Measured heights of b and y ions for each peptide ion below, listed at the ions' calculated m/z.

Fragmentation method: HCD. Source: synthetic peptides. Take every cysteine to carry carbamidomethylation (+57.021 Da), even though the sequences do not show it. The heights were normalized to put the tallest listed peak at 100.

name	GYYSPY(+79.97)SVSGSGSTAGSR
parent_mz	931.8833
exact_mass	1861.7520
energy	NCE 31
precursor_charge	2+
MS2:
175.119; 1 <y1>
221.092; 7 <b2>
319.172; 5 <y3>
384.155; 7 <b3>
390.210; 3 <y4>
471.187; 4 <b4>
491.257; 2 <y5>
635.311; 6 <y7>
696.793; 100 <y14(2+)>
722.343; 5 <y8>
740.309; 21 <y15(2+)>
779.364; 19 <y9>
866.396; 40 <y10>
965.465; 7 <y11>
1052.497; 16 <y12>
1295.526; 5 <y13>
1392.579; 21 <y14>
1479.611; 6 <y15>

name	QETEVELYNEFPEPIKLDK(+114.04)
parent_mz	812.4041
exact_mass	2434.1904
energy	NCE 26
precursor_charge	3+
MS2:
258.108; 6 <b2>
261.156; 11 <y1>
359.156; 2 <b3>
376.183; 7 <y2>
414.253; 8 <y6(2+)>
488.199; 2 <b4>
489.267; 2 <y3>
527.301; 37 <y8(2+)>
587.267; 3 <b5>
600.835; 12 <y9(2+)>
617.362; 10 <y4>
716.310; 10 <b6>
722.378; 7 <y11(2+)>
803.909; 14 <y12(2+)>
827.499; 43 <y6>
829.394; 15 <b7>
860.451; 4 <y13(2+)>
924.973; 8 <y14(2+)>
956.541; 8 <y7>
992.457; 10 <b8>
1039.028; 3 <y16(2+)>
1053.594; 100 <y8>
1089.552; 10 <y17(2+)>
1106.500; 5 <b9>
1200.662; 9 <y9>
1235.543; 12 <b10>
1329.705; 3 <y10>
1382.611; 4 <b11>

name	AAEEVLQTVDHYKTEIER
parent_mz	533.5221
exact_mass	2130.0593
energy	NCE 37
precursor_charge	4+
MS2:
143.081; 88 <b2>
175.119; 43 <y1>
272.124; 15 <b3>
304.162; 9 <y2>
359.189; 2 <y8(3+)>
388.219; 3 <y6(2+)>
397.532; 2 <y9(3+)>
401.167; 12 <b4>
417.246; 28 <y3>
430.554; 2 <y10(3+)>
464.237; 2 <y11(3+)>
469.751; 5 <y7(2+)>
495.584; 8 <b13(3+)>
500.235; 8 <b5>
506.923; 2 <y12(3+)>
529.267; 6 <b14(3+)>
538.280; 69 <y8(2+)>
544.618; 2 <y13(3+)>
546.288; 18 <y4>
595.794; 43 <y9(2+)>
597.293; 2 <b11(2+)>
613.319; 2 <b6>
645.328; 31 <y10(2+)>
647.336; 56 <y5>
687.348; 16 <y17(3+)>
695.852; 100 <y11(2+)>
741.378; 5 <b7>
742.873; 30 <b13(2+)>
759.881; 26 <y12(2+)>
775.431; 61 <y6>
816.423; 44 <y13(2+)>
865.957; 11 <y14(2+)>
930.479; 3 <y15(2+)>
938.494; 53 <y7>
941.494; 2 <b9>
1075.553; 24 <y8>
1190.580; 21 <y9>
1289.648; 7 <y10>
1390.696; 6 <y11>

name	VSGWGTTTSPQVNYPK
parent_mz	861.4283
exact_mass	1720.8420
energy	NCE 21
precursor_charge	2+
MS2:
147.113; 2 <y1>
187.108; 4 <b2>
244.129; 3 <b3>
244.166; 75 <y2>
407.229; 24 <y3>
430.208; 39 <b4>
487.230; 18 <b5>
521.272; 35 <y4>
588.278; 16 <b6>
618.317; 1 <y11(2+)>
620.340; 9 <y5>
646.828; 4 <y12(2+)>
689.325; 13 <b7>
739.867; 41 <y13(2+)>
748.399; 2 <y6>
768.378; 52 <y14(2+)>
790.373; 13 <b8>
811.894; 20 <y15(2+)>
845.452; 100 <y7>
877.405; 19 <b9>
932.484; 63 <y8>
1033.531; 46 <y9>
1102.516; 3 <b11>
1134.579; 44 <y10>
1201.585; 9 <b12>
1235.627; 22 <y11>
1292.648; 56 <y12>
1315.628; 6 <b13>
1478.691; 17 <b14>
1535.749; 1 <y14>

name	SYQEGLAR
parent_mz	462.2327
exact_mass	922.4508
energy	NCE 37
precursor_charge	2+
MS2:
175.119; 48 <y1>
246.156; 34 <y2>
251.103; 17 <b2>
359.240; 8 <y3>
379.161; 3 <b3>
416.262; 100 <y4>
545.304; 72 <y5>
673.363; 82 <y6>
836.426; 2 <y7>

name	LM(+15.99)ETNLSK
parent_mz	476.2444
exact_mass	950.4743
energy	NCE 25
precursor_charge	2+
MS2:
147.113; 8 <y1>
234.145; 14 <y2>
261.127; 27 <b2>
347.229; 4 <y3>
390.169; 6 <b3>
419.702; 29 <y7(2+)>
461.272; 4 <y4>
562.320; 16 <y5>
605.260; 4 <b5>
691.362; 100 <y6>
718.344; 4 <b6>
838.398; 37 <y7>

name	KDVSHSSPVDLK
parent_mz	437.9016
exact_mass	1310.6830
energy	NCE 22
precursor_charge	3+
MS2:
147.113; 8 <y1>
260.197; 70 <y2>
284.148; 10 <b5(2+)>
286.176; 4 <y5(2+)>
327.664; 8 <b6(2+)>
371.180; 8 <b7(2+)>
469.241; 4 <b9(2+)>
526.754; 100 <b10(2+)>
534.788; 4 <y10(2+)>
567.289; 4 <b5>
571.345; 16 <y5>
583.296; 8 <b11(2+)>
592.301; 26 <y11(2+)>
658.377; 8 <y6>
741.353; 4 <b7>
745.409; 10 <y7>